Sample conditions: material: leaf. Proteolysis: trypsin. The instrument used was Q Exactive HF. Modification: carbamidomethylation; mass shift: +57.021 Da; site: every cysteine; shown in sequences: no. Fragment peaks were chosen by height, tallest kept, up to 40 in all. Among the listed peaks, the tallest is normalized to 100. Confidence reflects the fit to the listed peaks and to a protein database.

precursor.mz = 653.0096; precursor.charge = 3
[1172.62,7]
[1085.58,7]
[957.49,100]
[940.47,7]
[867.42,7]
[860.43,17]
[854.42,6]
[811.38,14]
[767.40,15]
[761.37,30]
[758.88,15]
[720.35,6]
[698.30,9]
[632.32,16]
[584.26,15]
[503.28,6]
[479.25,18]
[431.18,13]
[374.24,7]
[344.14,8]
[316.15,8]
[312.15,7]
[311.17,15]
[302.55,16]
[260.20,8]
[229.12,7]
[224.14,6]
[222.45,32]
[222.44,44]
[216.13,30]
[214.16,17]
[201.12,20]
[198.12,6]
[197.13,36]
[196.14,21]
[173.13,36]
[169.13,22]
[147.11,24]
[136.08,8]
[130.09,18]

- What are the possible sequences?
  - QLSLDDLSKPVEEENIK - confident

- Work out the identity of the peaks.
  130.09 y(1)-NH3; 147.11 y(1); 169.13 internal PV-CO; 173.13 internal LS-CO; 197.13 internal PV; 198.12 internal SK-H2O; 201.12 internal LS; 214.16 a(2); 216.13 internal SK; 224.14 b(2)-H2O; 229.12 internal LD; 260.20 y(2); 311.17 b(3)-H2O; 312.15 b(3)-NH3; 316.15 internal SLD; 344.14 internal LDD; 374.24 y(3); 431.18 internal SLDD; 479.25 y(8)²⁺; 503.28 y(4); 584.26 internal PVEEE; 632.32 y(5); 698.30 internal PVEEEN; 761.37 y(6); 767.40 b(7)-H2O; 854.42 b(8)-H2O; 860.43 y(7); 940.47 y(8)-NH3; 957.49 y(8); 1085.58 y(9); 1172.62 y(10)

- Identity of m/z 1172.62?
  m/z 1172.62, ion y(10), the last 10 residues (SKPVEEENIK), charge 1+.

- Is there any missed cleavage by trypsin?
  No, none.